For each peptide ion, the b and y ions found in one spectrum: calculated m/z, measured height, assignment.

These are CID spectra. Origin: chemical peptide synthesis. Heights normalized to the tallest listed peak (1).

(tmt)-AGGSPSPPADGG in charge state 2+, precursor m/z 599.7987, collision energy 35
• 248.088;0.03 y3
• 301.207;0.02 b1
• 415.250;0.02 b3
• 416.178;0.04 y5
• 502.282;0.14 b4
• 513.230;0.78 y6
• 686.367;1.00 b6
• 697.315;0.08 y8
• 784.347;0.01 y9
• 898.390;0.01 y11
• 951.510;0.09 b9

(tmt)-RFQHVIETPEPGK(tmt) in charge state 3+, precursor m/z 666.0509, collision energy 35
• 265.679;0.09 y3^2
• 376.276;0.07 y1
• 378.726;0.07 y5^2
• 386.271;0.08 b1
• 399.732;0.11 b4^2
• 429.250;0.07 y6^2
• 433.297;0.08 y2
• 449.266;0.28 b5^2
• 505.809;0.37 b6^2
• 530.350;1.00 y3
• 533.340;0.02 b2
• 550.313;0.02 y8^2
• 570.330;0.52 b7^2
• 620.854;0.59 b8^2
• 659.393;0.03 y4
• 661.398;0.01 b3
• 733.901;0.84 b10^2
• 756.445;0.74 y5
• 782.428;0.03 b11^2
• 798.457;0.05 b4
• 805.941;0.02 y12^2
• 810.938;0.01 b12^2
• 857.493;0.20 y6
• 897.526;0.05 b5
• 986.536;0.11 y7
• 1010.610;0.04 b6
• 1099.620;0.07 y8
• 1139.652;0.05 b7
• 1198.688;0.01 y9
• 1240.700;0.08 b8
• 1466.795;0.02 b10

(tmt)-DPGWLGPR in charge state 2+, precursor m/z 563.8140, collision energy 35
• 175.119;0.01 y1
• 272.172;0.02 y2
• 329.193;0.02 y3
• 345.197;0.76 b1
• 442.250;0.03 b2
• 499.271;0.03 b3
• 628.357;0.01 y5
• 685.351;0.13 b4
• 782.431;1.00 y7
• 798.435;0.14 b5
• 855.456;0.10 b6
• 952.509;0.01 b7

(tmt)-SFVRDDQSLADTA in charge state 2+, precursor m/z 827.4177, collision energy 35
• 464.271;0.01 b2
• 475.251;0.14 b6^2
• 539.280;0.02 b7^2
• 563.339;0.02 b3
• 582.796;0.04 b8^2
• 639.338;0.09 b9^2
• 674.857;0.13 b10^2
• 705.341;0.02 y7
• 719.440;0.01 b4
• 732.370;1.00 b11^2
• 782.894;0.16 b12^2
• 834.467;0.04 b5
• 949.494;0.14 b6
• 1077.553;0.02 b7
• 1091.496;0.01 y10
• 1277.669;0.01 b9
• 1348.706;0.01 b10
• 1463.733;0.01 b11

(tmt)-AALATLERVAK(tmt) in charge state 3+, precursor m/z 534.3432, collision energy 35
• 188.642;0.02 y1^2
• 273.694;0.07 y3^2
• 301.207;0.14 b1
• 351.745;1.00 y4^2
• 372.244;0.17 b2
• 376.276;0.52 y1
• 416.266;0.05 y5^2
• 447.313;0.83 y2
• 472.808;0.05 y6^2
• 485.328;0.24 b3
• 523.332;0.07 y7^2
• 528.324;0.29 b8^2
• 546.381;0.64 y3
• 556.366;0.33 b4
• 558.851;0.12 y8^2
• 577.858;0.12 b9^2
• 613.377;0.26 b10^2
• 615.393;0.29 y9^2
• 650.911;0.40 y10^2
• 657.413;0.43 b5
• 702.482;0.05 y4
• 770.497;0.21 b6
• 899.540;0.29 b7

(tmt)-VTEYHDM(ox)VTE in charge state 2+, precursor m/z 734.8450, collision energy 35
• 249.108;0.01 y2
• 329.239;0.02 b1
• 348.177;0.02 y3
• 430.286;0.06 b2
• 487.743;0.45 b6^2
• 495.212;0.02 y4
• 520.206;0.01 y8^2
• 559.329;0.21 b3
• 561.260;1.00 b7^2
• 570.729;0.01 y9^2
• 610.795;0.55 b8^2
• 661.318;0.28 b9^2
• 722.392;0.10 b4
• 747.298;0.03 y6
• 859.451;0.20 b5
• 910.361;0.08 y7
• 974.478;0.16 b6
• 1121.513;0.01 b7
• 1140.451;0.02 y9
• 1220.582;0.01 b8

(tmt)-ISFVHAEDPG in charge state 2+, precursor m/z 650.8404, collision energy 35
• 288.119;0.01 y3
• 407.245;0.07 b5^2
• 442.763;0.07 b6^2
• 507.285;0.13 b7^2
• 564.798;1.00 b8^2
• 577.355;0.02 b3
• 613.324;0.12 b9^2
• 625.258;0.03 y6
• 676.423;0.06 b4
• 813.482;0.04 b5
• 884.519;0.02 b6
• 1013.562;0.02 b7
• 1128.589;0.06 b8

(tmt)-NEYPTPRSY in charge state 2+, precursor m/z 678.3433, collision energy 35
• 269.113;0.04 y2
• 344.213;0.23 b1
• 425.214;0.02 y3
• 473.256;1.00 b2
• 506.740;0.03 y8^2
• 522.267;0.25 y4
• 544.290;0.65 b7^2
• 587.806;0.30 b8^2
• 623.315;0.03 y5
• 636.319;0.75 b3
• 720.367;0.61 y6
• 733.372;0.07 b4
• 834.419;0.79 b5
• 883.431;0.94 y7
• 931.472;0.01 b6
• 1012.473;0.16 y8

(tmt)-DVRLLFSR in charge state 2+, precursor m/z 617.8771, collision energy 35
• 345.197;0.21 b1
• 445.782;1.00 y7^2
• 487.305;0.01 b6^2
• 522.303;0.02 y4
• 530.821;0.04 b7^2
• 600.367;0.08 b3
• 635.388;0.04 y5
• 890.557;0.18 y7
• 1060.635;0.03 b7

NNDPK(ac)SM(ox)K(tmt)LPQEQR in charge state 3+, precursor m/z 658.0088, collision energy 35
• 229.093;0.04 b2
• 303.178;0.08 y2
• 329.169;0.03 y5^2
• 344.120;0.05 b3
• 432.220;0.04 y3
• 560.279;0.03 y4
• 564.340;0.07 y7^2
• 601.805;0.06 b8^2
• 611.278;0.03 b5
• 637.858;0.07 y8^2
• 681.374;0.21 y9^2
• 698.310;0.02 b6
• 706.874;0.02 b10^2
• 766.427;0.04 y10^2
• 770.416;0.07 y6
• 814.953;1.00 y11^2
• 835.424;0.03 b12^2
• 872.467;0.25 y12^2
• 899.454;0.04 b13^2